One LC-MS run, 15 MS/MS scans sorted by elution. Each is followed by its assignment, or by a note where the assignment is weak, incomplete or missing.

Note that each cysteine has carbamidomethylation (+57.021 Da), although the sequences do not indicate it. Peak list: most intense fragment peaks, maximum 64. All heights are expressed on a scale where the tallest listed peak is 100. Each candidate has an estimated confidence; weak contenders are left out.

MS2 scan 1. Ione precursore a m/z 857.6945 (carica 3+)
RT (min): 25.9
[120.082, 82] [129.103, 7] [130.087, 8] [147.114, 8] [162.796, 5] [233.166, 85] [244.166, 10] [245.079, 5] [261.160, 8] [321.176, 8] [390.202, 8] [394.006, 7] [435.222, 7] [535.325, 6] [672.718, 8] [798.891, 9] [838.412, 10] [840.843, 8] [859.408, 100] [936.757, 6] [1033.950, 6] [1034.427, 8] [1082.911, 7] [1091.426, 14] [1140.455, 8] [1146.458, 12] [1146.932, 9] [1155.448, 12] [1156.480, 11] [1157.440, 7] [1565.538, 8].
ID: FIEDGNSQNSSNHGSDEESTNSSK as its M+1 isotope [fairly high]
Modifications: none
Peak assignments:
imm. F: 120.082
y1-H2O: 129.103
y1-NH3: 130.087
y1: 147.114
a2: 233.166
internal ED: 245.079
b2: 261.160
y3: 321.176
b3: 390.202
y4: 435.222
y11: 1140.455
y22-H2O 2+: 1146.458
y22-NH3 2+: 1146.932
y22 2+: 1155.448

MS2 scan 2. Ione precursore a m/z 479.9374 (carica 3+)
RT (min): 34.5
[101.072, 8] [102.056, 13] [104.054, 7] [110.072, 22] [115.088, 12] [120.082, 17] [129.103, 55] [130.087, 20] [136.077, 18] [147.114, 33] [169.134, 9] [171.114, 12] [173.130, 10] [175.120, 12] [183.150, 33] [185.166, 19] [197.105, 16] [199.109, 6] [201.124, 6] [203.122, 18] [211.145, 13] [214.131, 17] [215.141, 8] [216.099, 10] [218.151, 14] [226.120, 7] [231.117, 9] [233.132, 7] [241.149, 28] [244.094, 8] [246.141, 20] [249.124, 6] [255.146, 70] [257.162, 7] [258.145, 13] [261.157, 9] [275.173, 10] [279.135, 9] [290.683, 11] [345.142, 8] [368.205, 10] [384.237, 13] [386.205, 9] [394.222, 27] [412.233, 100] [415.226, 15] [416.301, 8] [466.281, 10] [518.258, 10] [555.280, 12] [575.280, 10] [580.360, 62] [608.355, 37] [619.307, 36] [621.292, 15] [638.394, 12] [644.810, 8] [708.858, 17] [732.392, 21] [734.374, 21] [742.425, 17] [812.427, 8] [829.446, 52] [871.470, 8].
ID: GRPTPVPLTNEQK as its M+1 isotope [high]
Modifications: none
Peak assignments:
imm. Q: 101.072
imm. E: 102.056
y1-H2O: 129.103
y1-NH3: 130.087
y1: 147.114
internal PT-CO: 171.114
internal PL-CO: 183.150
b2-NH3: 197.105
internal PT: 199.109
internal PL: 211.145
b2: 214.131
internal LT: 215.141
internal TN: 216.099
internal NE: 244.094
b5-H2O 2+: 246.141
b5 2+: 255.146
y2-H2O: 257.162
y2-NH3: 258.145
y2: 275.173
internal TNE: 345.142
a4: 384.237
y3-H2O: 386.205
b4-H2O: 394.222
b4: 412.233
y7 2+: 415.226
y4: 518.258
internal PLTNE: 555.280
a6: 580.360
b6: 608.355
y5: 619.307
y6: 732.392
y7-NH3: 812.427
y7: 829.446

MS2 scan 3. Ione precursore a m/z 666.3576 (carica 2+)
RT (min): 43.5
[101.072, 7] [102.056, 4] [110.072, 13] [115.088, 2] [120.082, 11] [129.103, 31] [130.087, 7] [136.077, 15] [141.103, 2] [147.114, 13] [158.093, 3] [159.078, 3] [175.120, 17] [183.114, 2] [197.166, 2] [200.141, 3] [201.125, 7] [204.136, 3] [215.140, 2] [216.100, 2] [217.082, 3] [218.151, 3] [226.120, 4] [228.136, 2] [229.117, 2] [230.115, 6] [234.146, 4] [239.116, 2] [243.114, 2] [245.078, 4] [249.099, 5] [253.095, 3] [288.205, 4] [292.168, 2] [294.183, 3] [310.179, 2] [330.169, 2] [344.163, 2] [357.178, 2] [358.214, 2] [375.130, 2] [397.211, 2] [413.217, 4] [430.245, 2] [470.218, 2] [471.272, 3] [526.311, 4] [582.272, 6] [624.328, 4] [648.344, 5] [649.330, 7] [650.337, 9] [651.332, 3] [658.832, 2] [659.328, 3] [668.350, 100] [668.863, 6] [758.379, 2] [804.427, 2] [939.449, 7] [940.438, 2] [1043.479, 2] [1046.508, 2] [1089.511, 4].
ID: KIDINDEENIK as its M+1 isotope [very low]
Peak assignments:
imm. E: 102.056
y1-H2O: 129.103
y1-NH3: 130.087
y1: 147.114
b8-H2O 2+: 470.218
b8-H2O: 939.449
b8-NH3: 940.438
y9: 1089.511

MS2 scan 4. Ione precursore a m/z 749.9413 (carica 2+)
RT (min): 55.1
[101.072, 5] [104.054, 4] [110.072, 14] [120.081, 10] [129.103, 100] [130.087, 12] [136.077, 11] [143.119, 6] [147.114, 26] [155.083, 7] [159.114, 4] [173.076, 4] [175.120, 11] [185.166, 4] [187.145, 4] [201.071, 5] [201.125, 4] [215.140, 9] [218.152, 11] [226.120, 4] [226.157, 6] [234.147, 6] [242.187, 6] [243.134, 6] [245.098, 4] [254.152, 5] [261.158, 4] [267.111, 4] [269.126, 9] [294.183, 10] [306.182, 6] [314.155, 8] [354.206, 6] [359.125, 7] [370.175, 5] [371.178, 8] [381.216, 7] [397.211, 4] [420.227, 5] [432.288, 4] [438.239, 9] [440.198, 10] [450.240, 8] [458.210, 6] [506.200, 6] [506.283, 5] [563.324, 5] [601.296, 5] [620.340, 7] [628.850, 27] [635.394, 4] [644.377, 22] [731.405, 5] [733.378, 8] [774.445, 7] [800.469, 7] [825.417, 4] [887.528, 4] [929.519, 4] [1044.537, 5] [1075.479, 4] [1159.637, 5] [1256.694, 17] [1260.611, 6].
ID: LKPGNTIENVTIAK as its M+1 isotope [high]
Modifications: none
Peak assignments:
y1-H2O: 129.103
y1-NH3: 130.087
y1: 147.114
y2-NH3: 201.125
y2: 218.152
b2: 242.187
internal PGN: 269.126
b7-NH3 2+: 354.206
internal PGNT: 370.175
y4: 432.288
y12-NH3 2+: 620.340
y12 2+: 628.850
y7: 774.445
y8: 887.528
y11: 1159.637
y12: 1256.694

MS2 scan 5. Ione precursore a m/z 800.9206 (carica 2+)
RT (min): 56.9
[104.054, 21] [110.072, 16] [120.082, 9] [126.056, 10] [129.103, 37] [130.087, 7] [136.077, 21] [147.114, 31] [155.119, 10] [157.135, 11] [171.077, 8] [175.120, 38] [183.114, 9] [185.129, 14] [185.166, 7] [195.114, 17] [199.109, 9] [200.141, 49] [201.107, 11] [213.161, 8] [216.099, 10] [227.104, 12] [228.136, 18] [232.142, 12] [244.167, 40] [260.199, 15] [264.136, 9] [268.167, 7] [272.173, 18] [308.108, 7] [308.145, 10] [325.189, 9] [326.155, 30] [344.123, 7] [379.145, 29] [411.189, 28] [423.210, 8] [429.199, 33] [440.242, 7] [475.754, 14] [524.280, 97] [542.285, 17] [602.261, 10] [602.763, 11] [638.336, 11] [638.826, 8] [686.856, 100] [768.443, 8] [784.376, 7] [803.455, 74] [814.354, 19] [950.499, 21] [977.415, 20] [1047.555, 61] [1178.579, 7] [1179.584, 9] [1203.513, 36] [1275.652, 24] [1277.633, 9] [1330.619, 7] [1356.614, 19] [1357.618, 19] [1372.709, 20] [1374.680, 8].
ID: NIPPMPPLYHHQR as its M+1 isotope [high]
Modifications: none
Peak assignments:
imm. M: 104.054
imm. H: 110.072
imm. Y: 136.077
y1: 175.120
internal PP: 195.114
a2: 200.141
b2: 228.136
b3: 325.189
internal PPM: 326.155
y3-NH3: 423.210
y3: 440.242
y7 2+: 475.754
y8 2+: 524.280
y11 2+: 686.856
y7: 950.499
y8: 1047.555
y10: 1275.652
y11: 1372.709

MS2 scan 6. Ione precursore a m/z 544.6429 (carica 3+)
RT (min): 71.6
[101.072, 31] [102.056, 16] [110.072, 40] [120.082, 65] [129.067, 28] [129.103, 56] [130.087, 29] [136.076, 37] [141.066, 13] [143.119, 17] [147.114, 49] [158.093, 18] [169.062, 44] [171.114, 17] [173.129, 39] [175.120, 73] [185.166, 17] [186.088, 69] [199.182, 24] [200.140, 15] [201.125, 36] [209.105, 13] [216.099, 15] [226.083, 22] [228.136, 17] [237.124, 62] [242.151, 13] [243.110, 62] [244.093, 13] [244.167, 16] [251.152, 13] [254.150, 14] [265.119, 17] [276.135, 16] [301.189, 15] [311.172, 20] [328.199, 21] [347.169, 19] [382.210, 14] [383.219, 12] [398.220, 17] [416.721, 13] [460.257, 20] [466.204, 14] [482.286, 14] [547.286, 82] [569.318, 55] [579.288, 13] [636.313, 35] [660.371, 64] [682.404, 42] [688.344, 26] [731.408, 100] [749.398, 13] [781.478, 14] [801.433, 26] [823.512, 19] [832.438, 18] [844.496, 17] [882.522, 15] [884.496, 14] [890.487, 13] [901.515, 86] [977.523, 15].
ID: HAQELGITVLSVAHR as its M+1 isotope [high]
Modifications: none
Peak assignments:
imm. Q: 101.072
imm. E: 102.056
imm. H: 110.072
y1-NH3: 158.093
y1: 175.120
b2: 209.105
y3: 383.219
b8-H2O 2+: 416.721
b4: 466.204
y4: 482.286
y5: 569.318
b5: 579.288
b6: 636.313
b13 2+: 660.371
y6: 682.404
b7: 749.398
y7: 781.478
b8-H2O: 832.438
y8: 882.522

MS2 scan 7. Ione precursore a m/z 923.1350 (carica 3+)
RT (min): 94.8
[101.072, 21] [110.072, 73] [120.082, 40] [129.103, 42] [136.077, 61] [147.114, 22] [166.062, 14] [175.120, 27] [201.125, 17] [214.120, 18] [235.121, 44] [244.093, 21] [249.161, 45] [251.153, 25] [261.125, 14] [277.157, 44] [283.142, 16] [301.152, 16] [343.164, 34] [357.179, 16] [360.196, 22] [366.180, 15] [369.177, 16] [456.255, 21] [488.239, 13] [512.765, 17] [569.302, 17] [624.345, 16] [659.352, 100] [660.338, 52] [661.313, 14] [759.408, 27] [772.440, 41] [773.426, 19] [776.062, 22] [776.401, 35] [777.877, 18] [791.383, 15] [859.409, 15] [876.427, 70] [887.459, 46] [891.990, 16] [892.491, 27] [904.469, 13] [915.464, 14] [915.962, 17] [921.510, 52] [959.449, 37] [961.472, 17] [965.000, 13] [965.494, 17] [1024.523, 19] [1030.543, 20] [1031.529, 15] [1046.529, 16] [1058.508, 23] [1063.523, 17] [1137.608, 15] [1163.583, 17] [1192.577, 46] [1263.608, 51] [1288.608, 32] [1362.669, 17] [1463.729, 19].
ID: IYYPHYVGHNVGLDLHDIPSVSNR as its M+2 isotope [medium]; else IYYPHYVGHN[+0.9840]VGLDLHDIPSVSNR as its M+1 isotope [very low]
Peak assignments (best match):
imm. H: 110.072
imm. Y: 136.077
y1: 175.120
a2: 249.161
b2: 277.157
internal VSN-H2O: 283.142
internal VSN: 301.152
internal DLH: 366.180
b8-H2O 2+: 488.239
y9 2+: 512.765
y10 2+: 569.302
y6: 659.352
y7: 772.440
y21 3+: 776.062
y21 3+ iso1: 776.401
y8: 887.459
y17 2+: 915.464
y17 2+ iso1: 915.962
y18 2+: 965.000
y18 2+ iso1: 965.494
y9: 1024.523
y19 2+: 1046.529
y10: 1137.608
y21 2+: 1163.583

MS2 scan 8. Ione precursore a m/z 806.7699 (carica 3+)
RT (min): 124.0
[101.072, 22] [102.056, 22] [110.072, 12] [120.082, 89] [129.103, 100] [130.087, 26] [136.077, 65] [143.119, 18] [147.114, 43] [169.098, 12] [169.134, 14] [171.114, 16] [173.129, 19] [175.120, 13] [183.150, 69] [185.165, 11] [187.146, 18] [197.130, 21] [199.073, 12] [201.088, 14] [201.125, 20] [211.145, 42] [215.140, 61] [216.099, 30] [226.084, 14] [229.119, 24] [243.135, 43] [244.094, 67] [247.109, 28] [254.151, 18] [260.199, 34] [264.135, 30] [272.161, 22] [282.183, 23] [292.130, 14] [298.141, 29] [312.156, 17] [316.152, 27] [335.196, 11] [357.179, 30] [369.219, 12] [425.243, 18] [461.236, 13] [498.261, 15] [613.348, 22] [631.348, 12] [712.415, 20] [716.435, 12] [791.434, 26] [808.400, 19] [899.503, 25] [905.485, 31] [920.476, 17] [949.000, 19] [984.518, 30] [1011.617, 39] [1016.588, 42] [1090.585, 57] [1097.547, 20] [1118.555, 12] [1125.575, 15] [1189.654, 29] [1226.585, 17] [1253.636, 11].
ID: QYLESEDNSIKVPVVEIVDIK as its M+1 isotope [low]
Peak assignments:
a1: 101.072
imm. E: 102.056
y1-H2O: 129.103
y1-NH3: 130.087
imm. Y: 136.077
y1: 147.114
y2: 260.199
a2: 264.135
b2: 292.130
y9: 1011.617

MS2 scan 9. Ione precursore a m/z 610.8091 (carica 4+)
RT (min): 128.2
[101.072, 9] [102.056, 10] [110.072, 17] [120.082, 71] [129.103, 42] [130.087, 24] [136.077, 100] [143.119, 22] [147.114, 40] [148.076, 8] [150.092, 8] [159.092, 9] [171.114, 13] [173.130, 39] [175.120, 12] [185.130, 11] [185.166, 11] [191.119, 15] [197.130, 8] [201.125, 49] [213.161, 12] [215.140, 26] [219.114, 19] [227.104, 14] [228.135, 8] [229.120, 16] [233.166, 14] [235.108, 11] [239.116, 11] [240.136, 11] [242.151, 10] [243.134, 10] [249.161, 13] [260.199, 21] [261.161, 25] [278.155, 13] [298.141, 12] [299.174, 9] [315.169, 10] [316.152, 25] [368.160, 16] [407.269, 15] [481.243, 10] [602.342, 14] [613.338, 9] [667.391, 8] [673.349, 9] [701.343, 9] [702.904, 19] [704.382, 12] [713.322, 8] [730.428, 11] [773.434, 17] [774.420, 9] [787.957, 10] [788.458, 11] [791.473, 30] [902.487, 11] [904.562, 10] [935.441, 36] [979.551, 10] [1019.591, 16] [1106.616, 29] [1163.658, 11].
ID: THEIYSYSLEDLDKLEQDLK as its M+1 isotope [fairly high]
Modifications: none
Peak assignments:
imm. Q: 101.072
imm. E: 102.056
imm. H: 110.072
y1-H2O: 129.103
y1-NH3: 130.087
imm. Y: 136.077
y1: 147.114
b2: 239.116
y2: 260.199
b3: 368.160
b4: 481.243
y11 2+: 673.349

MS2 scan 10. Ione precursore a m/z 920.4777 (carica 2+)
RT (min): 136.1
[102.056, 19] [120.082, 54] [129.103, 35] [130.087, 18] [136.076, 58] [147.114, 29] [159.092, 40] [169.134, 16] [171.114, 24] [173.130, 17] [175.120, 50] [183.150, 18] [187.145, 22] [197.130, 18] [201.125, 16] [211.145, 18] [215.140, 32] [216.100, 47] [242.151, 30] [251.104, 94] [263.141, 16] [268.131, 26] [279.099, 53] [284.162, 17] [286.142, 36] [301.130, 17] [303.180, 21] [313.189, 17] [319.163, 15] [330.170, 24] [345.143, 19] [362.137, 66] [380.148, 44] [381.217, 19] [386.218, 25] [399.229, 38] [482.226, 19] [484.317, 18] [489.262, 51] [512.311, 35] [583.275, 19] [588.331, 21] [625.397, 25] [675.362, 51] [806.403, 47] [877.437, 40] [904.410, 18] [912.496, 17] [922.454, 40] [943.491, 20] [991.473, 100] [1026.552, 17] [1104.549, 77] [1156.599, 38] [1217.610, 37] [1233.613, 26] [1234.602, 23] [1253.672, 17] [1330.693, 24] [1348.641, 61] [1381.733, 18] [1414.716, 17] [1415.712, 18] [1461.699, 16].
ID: NTEIQNLNGYISFLGR as its M+1 isotope [medium]
Peak assignments:
imm. E: 102.056
imm. F: 120.082
imm. Y: 136.076
y1: 175.120
b2: 216.100
b3: 345.143
y8: 912.496
y9: 1026.552
y11: 1253.672
y12: 1381.733

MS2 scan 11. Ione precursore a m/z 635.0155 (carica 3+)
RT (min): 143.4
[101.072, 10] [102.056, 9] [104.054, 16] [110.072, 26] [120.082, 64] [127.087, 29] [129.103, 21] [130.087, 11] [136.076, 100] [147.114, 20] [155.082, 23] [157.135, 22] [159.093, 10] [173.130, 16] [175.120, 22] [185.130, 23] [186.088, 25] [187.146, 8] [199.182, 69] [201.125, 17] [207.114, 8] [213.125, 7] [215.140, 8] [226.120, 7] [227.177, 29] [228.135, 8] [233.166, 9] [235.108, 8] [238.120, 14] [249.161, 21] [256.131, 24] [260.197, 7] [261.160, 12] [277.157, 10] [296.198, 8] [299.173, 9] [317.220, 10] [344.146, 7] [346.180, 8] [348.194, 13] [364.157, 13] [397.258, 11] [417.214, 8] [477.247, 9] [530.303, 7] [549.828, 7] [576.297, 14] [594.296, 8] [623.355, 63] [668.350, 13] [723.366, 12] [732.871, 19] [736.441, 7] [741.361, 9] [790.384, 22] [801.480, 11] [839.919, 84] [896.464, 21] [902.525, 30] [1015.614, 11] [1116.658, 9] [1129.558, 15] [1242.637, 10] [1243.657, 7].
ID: IAYLSIIDDYIPEHIK [high]
Modifications: none
Peak assignments:
imm. E: 102.056
imm. H: 110.072
y1-H2O: 129.103
y1-NH3: 130.087
imm. Y: 136.076
y1: 147.114
a2: 157.135
b2: 185.130
y2: 260.197
internal IDD: 344.146
b3: 348.194
y3: 397.258
internal IPEH: 477.247
b5-H2O: 530.303
y5: 623.355
y6: 736.441
y9: 1129.558
y10: 1242.637

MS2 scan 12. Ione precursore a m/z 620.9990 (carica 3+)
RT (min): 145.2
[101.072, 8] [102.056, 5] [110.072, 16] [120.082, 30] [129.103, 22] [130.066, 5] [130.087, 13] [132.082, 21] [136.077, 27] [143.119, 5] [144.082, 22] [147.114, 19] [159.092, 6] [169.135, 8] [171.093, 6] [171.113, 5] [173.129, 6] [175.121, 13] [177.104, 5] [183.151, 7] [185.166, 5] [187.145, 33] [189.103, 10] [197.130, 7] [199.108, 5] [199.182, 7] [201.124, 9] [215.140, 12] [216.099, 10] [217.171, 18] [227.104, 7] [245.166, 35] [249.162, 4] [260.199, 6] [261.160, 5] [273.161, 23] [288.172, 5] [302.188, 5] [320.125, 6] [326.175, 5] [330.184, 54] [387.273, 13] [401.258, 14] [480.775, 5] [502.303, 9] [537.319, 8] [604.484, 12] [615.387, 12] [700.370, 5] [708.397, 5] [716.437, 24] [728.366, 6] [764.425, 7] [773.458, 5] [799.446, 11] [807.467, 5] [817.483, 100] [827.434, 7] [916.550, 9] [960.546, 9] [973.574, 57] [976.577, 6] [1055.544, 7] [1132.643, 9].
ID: GDNWTNVPPYILELTK as its M+1 isotope [low]; else KSIEMDLQQRGISIDK [very low]
Peak assignments (best match):
imm. E: 102.056
y1-H2O: 129.103
y1-NH3: 130.087
imm. Y: 136.077
y1: 147.114
imm. W: 159.092
y5 2+: 302.188
y9 2+: 537.319
y8: 976.577

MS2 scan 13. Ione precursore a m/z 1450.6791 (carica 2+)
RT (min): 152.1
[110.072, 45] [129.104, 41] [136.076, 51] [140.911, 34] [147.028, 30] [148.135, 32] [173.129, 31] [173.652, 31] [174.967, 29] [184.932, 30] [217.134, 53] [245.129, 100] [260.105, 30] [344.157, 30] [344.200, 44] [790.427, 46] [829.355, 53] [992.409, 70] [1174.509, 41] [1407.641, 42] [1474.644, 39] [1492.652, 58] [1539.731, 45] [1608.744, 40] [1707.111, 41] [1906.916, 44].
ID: TAQDFEHYWLNSPQYQELMQEIK as its M+2 isotope [low]; else TAQDFEHYWLNSPQYQ[+0.9840]ELMQEIK as its M+1 isotope [very low]; else TAQDFEHYWLNSPQYQELMQ[+0.9840]EIK as its M+1 isotope [very low]
Peak assignments (best match):
imm. H: 110.072
y1-H2O: 129.104
imm. Y: 136.076
b7: 829.355
b8: 992.409
b12-H2O: 1474.644
b12: 1492.652
y15: 1906.916

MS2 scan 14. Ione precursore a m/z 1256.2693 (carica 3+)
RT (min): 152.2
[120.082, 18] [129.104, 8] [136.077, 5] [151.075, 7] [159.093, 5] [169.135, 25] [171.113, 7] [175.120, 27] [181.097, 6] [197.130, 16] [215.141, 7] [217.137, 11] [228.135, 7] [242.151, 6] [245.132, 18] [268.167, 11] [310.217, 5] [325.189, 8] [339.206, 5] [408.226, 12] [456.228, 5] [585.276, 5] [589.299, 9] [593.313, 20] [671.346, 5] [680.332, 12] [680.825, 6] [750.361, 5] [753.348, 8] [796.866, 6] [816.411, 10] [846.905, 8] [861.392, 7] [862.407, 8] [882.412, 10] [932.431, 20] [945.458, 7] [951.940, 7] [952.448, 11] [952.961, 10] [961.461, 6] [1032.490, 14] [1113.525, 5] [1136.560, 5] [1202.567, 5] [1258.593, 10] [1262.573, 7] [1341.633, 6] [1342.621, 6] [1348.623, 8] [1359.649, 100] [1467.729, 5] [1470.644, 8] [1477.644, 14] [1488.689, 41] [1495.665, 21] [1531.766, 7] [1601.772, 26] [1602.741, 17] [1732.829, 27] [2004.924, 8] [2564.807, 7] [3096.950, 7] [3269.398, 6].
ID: LQDYGFHAPTMSFPVAGTLMIEPTESENLGELDR as its M+1 isotope [fairly high]
Modifications: none
Peak assignments:
imm. F: 120.082
imm. Y: 136.077
internal PV-CO: 169.135
internal VA: 171.113
y1: 175.120
internal PV: 197.130
internal TL: 215.141
internal NL: 228.135
b2: 242.151
internal FP: 245.132
internal PVA: 268.167
internal PVAG: 325.189
y5: 589.299
y12 2+: 680.332
b14 2+: 796.866
y7: 816.411
b7: 861.392
b8: 932.431
y8: 945.458
b18-H2O 2+: 951.940
b18-NH3 2+: 952.448
y9: 1032.490
y11: 1262.573
y12-H2O: 1341.633
y12-NH3: 1342.621
b12: 1348.623
y12: 1359.649
b13-H2O: 1477.644
y13: 1488.689
b13: 1495.665
y14: 1601.772
y15: 1732.829

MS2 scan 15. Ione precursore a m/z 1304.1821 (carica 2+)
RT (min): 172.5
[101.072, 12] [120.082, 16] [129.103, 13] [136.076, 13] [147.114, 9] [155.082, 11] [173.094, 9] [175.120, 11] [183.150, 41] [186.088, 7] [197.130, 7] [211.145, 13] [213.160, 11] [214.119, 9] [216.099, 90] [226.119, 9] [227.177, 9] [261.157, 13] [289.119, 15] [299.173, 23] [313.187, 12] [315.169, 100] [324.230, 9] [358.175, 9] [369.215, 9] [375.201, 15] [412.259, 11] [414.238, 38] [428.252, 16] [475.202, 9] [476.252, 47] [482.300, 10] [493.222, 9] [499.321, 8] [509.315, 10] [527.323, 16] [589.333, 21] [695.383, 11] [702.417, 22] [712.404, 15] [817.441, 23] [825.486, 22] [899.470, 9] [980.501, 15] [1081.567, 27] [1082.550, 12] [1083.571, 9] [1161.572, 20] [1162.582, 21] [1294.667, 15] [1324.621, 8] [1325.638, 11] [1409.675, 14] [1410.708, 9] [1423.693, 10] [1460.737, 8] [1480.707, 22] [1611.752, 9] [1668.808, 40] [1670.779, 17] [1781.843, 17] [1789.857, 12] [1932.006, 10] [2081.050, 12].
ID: TNVVLGQLLGMADNVTYDLITNNK as its M+1 isotope [high]
Modifications: none
Peak assignments:
imm. Q: 101.072
y1-H2O: 129.103
imm. Y: 136.076
y1: 147.114
internal GQ: 186.088
internal VL: 213.160
internal NV: 214.119
b2: 216.099
internal LL: 227.177
y2: 261.157
internal LGQ: 299.173
internal NVV: 313.187
b3: 315.169
y3-NH3: 358.175
y3: 375.201
internal LGQL: 412.259
b4: 414.238
y4: 476.252
b5-H2O: 509.315
b5: 527.323
y5: 589.333
b7-NH3: 695.383
y6: 702.417
b7: 712.404
y7: 817.441
b8: 825.486
y8: 980.501
y9: 1081.567
y11: 1294.667
y12: 1409.675
y13: 1480.707
y14: 1611.752
y15: 1668.808

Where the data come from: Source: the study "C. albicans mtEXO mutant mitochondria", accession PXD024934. Organism(s): Candida albicans. Experimental condition: material: isolated mitochondria; extract: FASP trypsin digest. Protease for the digest: trypsin. Spectra were acquired by HCD fragmentation; the instrument was LTQ Orbitrap Elite.